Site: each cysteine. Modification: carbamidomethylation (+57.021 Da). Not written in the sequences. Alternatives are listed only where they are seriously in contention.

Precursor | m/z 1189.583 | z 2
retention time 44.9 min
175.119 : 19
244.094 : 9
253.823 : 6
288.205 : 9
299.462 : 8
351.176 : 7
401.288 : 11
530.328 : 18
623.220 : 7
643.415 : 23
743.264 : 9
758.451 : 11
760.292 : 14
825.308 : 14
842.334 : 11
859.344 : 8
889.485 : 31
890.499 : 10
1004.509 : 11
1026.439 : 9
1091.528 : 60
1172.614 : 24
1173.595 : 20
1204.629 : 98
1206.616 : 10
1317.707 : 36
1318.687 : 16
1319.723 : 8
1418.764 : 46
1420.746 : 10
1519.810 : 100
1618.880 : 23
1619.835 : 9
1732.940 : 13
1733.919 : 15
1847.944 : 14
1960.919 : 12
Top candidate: SSNENNNVTTILSDMDIEILR
Chance of being right: 99%
Next best: none
Molecular formula: C97H164N28O39S | Monoisotopic mass: 2377.1431 Da | Backbone bonds with an ion: 15 of 20 | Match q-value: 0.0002 | Measured neutral mass: 2377.151 Da | Specificity: one end was not made by the enzyme
Matched peaks: y1 175.119, int(NE) 244.094, y2 288.205, y3 401.288, y4 530.328, y5 643.415, b7-NH3 743.264, y6 758.451, b7 760.292, b8-NH3 842.334, b8 859.344, y7 889.485, y8 1004.509, y9 1091.528, y10 1204.629, y11 1317.707, y12 1418.764, y13 1519.810, y14 1618.880, y15 1732.940

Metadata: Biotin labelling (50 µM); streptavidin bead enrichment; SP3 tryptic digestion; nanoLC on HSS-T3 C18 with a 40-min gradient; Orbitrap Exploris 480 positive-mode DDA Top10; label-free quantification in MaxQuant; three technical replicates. Sample details: organism: Plasmodium falciparum; strain: NF54; extract: streptavidin pull-down of biotinylated proteins; method: nanoLC-MS/MS Orbitrap Exploris 480 DDA positive mode. Digestion was done with trypsin. Fragmented by HCD.